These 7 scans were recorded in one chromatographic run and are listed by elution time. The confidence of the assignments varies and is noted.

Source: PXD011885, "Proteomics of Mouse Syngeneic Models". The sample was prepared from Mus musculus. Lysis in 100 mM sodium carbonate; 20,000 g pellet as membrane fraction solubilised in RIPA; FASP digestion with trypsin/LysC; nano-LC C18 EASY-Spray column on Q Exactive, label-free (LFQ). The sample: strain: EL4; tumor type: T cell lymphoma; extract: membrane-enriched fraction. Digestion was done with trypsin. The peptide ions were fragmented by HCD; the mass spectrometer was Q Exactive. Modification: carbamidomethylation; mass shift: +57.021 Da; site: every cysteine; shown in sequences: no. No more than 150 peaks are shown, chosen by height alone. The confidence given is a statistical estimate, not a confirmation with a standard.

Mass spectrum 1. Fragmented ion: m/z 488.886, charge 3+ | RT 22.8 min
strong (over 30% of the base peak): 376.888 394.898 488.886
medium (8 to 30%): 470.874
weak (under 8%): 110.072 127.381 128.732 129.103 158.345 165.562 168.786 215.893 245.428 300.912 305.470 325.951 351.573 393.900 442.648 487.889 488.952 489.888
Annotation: -
Peptide: not identified

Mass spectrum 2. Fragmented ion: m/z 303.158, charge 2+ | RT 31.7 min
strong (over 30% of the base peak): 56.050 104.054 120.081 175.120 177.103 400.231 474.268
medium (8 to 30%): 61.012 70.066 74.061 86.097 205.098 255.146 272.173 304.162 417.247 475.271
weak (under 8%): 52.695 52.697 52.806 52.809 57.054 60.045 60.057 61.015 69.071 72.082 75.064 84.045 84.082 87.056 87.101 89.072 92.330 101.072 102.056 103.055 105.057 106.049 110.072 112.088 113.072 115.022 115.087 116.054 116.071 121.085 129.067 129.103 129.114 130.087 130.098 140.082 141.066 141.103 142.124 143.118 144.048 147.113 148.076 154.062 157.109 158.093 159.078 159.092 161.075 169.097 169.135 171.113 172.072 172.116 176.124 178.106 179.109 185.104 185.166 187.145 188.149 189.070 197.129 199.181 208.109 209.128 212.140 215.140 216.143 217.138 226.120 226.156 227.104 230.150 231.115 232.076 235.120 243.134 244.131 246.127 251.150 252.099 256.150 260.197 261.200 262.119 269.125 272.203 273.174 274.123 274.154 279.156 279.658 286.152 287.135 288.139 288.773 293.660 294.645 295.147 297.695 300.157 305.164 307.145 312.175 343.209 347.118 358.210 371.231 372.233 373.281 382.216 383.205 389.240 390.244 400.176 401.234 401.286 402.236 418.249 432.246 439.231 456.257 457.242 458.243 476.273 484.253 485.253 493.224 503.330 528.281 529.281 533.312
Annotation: -
Peptide: none found

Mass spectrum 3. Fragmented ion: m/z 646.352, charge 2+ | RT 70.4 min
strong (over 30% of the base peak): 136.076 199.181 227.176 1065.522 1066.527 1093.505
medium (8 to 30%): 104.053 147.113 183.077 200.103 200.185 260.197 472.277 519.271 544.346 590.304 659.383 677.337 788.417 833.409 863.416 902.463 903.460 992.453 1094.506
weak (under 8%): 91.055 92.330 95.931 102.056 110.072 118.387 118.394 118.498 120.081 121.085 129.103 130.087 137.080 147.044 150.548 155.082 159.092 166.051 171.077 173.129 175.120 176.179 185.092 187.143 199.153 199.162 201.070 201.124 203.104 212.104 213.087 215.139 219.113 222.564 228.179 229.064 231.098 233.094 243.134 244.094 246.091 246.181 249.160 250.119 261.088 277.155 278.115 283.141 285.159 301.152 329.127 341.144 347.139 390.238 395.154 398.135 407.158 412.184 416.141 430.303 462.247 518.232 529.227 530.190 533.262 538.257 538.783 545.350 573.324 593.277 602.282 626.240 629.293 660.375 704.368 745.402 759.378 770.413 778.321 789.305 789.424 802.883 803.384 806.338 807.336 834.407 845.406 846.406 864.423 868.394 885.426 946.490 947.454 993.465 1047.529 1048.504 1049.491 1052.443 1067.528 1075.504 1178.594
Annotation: -
Peptide: unknown
Several fragments fit a peptide of similar m/z: AQTEWSAGTWR, 2+, precursor 646.81. Ions: y1+ = 175.12, b2+ = 200.10, b3+ = 301.15, y3+ = 462.25, y4+ = 519.27, y5+ = 590.30, y6+ = 677.34, y7+ = 863.42, y8+ = 992.45, y9+ = 1093.51

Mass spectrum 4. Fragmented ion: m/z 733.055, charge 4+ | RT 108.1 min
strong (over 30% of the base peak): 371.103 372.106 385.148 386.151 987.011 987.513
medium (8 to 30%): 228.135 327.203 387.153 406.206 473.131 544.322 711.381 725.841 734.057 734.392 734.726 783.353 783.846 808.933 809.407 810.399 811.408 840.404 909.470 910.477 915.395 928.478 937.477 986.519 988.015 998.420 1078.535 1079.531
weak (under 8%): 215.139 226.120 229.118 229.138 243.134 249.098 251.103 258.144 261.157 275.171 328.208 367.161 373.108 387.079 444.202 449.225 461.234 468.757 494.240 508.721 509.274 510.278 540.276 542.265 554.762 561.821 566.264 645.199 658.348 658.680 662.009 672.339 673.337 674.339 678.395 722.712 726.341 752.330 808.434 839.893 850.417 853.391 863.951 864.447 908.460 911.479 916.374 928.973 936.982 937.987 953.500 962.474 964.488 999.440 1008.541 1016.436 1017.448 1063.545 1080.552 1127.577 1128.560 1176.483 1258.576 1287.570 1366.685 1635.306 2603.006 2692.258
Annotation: -
Peptide: none found

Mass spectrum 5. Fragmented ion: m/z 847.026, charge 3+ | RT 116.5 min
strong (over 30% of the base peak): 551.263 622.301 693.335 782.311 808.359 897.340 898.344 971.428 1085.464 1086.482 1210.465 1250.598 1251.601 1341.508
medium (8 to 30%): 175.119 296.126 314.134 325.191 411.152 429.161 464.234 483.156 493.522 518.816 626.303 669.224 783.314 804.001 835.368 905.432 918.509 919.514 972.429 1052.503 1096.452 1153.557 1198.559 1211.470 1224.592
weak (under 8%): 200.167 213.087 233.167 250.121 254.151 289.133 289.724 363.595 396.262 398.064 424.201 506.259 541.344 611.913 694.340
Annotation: -
Peptide: no peptide assigned

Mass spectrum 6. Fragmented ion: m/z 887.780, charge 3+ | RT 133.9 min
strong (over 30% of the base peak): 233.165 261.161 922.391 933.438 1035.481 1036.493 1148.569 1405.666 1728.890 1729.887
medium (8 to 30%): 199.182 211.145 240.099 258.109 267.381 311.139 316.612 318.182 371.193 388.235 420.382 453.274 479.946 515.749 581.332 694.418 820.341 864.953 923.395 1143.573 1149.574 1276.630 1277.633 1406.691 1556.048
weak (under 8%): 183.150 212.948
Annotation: -
Peptide: no peptide assigned

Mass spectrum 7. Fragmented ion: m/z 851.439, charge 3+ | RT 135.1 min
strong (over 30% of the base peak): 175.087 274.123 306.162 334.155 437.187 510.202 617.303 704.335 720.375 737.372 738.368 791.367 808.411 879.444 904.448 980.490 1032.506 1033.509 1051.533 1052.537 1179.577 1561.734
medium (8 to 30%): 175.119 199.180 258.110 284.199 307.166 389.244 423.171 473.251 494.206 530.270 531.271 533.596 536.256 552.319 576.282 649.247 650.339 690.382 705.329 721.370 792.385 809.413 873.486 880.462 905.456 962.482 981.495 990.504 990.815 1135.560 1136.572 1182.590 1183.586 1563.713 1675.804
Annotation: -
Peptide: no reliable match
Several fragments fit a peptide of similar m/z: LCYVALDFEQEMATAASSSSLEK, 3+, precursor 850.73. Ions: b2+ = 274.12, b3+ = 437.19, b4+ = 536.26, y6+ = 650.34, b6+ = 720.38, y7+ = 737.37, y9+ = 879.44, y10+ = 980.49, y11+ = 1051.53